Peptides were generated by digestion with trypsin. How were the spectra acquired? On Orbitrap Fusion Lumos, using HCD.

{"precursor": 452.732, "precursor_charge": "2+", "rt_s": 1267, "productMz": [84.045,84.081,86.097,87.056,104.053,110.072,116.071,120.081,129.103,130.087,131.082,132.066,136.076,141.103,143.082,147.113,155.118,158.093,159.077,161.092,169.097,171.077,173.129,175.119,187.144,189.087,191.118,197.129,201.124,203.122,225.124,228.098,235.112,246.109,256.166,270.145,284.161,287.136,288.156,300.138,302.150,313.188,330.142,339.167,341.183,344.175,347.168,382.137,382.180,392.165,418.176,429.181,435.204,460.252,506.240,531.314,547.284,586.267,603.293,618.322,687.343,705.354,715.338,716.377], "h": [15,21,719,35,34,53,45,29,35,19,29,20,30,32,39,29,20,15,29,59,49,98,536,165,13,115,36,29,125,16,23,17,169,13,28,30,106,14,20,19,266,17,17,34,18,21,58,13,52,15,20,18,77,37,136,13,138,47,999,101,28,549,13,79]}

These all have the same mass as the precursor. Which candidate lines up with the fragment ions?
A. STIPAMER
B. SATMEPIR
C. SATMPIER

A; STIPAMER. A count of matched b and y ions gives 7 for A, 2 for B and 2 for C.

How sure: 0.99
Interpreted peaks: 84.045: E-H2O immonium | 86.097: L/I immonium | 104.053: M immonium | 141.103: internal PA-CO | 158.093: y1-NH3 | 161.092: a2 | 169.097: internal PA | 171.077: b2-H2O | 175.119: y1 | 189.087: b2 | 284.161: b3-H2O | 287.136: y2-NH3 | 300.138: internal PAM | 302.150: y5++ | 418.176: y3-NH3 | 429.181: internal PAME | 435.204: y3 | 506.240: y4 | 586.267: y5-NH3 | 603.293: y5 | 716.377: y6